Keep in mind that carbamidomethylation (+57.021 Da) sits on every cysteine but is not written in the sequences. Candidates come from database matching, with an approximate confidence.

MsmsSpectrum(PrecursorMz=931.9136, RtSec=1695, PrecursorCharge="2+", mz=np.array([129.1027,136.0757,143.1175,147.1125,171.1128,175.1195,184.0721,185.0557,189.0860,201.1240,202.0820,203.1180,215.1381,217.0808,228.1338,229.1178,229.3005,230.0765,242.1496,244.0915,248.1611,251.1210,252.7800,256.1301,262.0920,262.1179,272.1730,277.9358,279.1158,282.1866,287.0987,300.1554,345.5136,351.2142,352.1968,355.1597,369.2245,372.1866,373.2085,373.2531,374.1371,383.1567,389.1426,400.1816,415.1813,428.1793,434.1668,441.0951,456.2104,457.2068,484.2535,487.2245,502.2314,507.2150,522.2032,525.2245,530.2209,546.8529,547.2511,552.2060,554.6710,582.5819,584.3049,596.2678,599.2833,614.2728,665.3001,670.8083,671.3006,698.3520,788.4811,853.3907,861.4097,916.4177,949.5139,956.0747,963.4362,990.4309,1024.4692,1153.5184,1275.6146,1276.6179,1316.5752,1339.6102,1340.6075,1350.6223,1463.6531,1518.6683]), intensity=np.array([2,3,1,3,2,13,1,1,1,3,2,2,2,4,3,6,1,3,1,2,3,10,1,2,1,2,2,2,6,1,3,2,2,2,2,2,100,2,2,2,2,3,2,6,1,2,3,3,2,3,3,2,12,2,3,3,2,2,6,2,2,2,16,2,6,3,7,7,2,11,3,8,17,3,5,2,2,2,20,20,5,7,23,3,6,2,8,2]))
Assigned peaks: imm. Y = 136.0757, a2 = 143.1175, b2 = 171.1128, y1 = 175.1195, N[Deamidated]N-CO internal = 202.0820, N[Deamidated]N internal = 230.0765, NF internal = 262.1179, y2 = 272.1730, GN[Deamidated]N internal = 287.0987, y3-H2O = 351.2142, y3-NH3 = 352.1968, y3 = 369.2245, a4 = 372.1866, b4-NH3 = 383.1567, b4 = 400.1816, GN[Deamidated]NF internal = 434.1668, y4 = 484.2535, b5-NH3 = 530.2209, b5 = 547.2511, y5 = 599.2833, y6 = 698.3520, y7 = 861.4097, y8 = 1024.4692, y9 = 1153.5184, y10 = 1316.5752, y11 = 1463.6531
Best match: LGN[Deamidated]NFYEYYVDDPPR (likely, 70%); or LGNN[Deamidated]FYEYYVDDPPR (long shot, 30%)
Localization is not certain.
Taxon: Homo sapiens
Neutral mass: 1861.813 Da

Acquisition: The biological source of the sample is Homo sapiens. The sample: run type: fraction series; strain: Hep3B; material: cells; health: hepatocellular carcinoma; method: Q Exactive, data-dependent LC-MS/MS; fraction: fraction 24. The fragments were produced by HCD.